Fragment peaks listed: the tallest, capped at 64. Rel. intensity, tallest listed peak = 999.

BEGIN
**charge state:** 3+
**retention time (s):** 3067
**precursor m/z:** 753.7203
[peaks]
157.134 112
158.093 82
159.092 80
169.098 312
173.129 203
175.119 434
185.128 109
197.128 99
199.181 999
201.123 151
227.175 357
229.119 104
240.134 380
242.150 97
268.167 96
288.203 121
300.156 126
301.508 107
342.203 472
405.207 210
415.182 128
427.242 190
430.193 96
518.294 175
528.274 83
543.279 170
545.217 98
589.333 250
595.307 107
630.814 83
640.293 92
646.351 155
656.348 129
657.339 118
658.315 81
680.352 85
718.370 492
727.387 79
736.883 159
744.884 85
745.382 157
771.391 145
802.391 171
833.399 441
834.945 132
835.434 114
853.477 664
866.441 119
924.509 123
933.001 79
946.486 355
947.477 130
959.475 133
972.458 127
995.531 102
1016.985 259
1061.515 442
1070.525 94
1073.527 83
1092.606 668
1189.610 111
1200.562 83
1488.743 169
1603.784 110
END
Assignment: IIDGEKN[+0.9840]GLEKDLDEALTER (98%)
Modified residues: deamidation on N7
Explained intensity: 58%
Bonds covered: 15 of 19
Neutral mass: 2258.139 Da
Matched peaks: internal-AL-CO at 157.134; y1-NH3 at 158.093; y1 at 175.119; internal-AL at 185.128; a2 at 199.181; internal-ID-CO at 201.123; b2 at 227.175; internal-ID at 229.119; internal-GLE at 300.156; b3 at 342.203; y3 at 405.207; internal-IDGE at 415.182; internal-DGEK at 430.193; y4 at 518.294; b5 at 528.274; y5 at 589.333; y10 2+ at 595.307; b12 2+ at 657.339; y6 at 718.370; y13 2+ at 744.884; b7 at 771.391; y14 2+ at 802.391; y7 at 833.399; y15 2+ at 866.441; y8 at 946.486; y17 2+ at 959.475; y18 2+ at 1016.985; y9 at 1061.515; b10 at 1070.525; y19 2+ at 1073.527; y10 at 1189.610; y13 at 1488.743; y14 at 1603.784

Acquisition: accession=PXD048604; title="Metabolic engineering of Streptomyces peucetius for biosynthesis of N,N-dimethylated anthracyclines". The sample originates from Streptomyces peucetius subsp. caesius. Enzyme: trypsin. The fragmentation method was HCD, and the measurements were made on Q Exactive HF.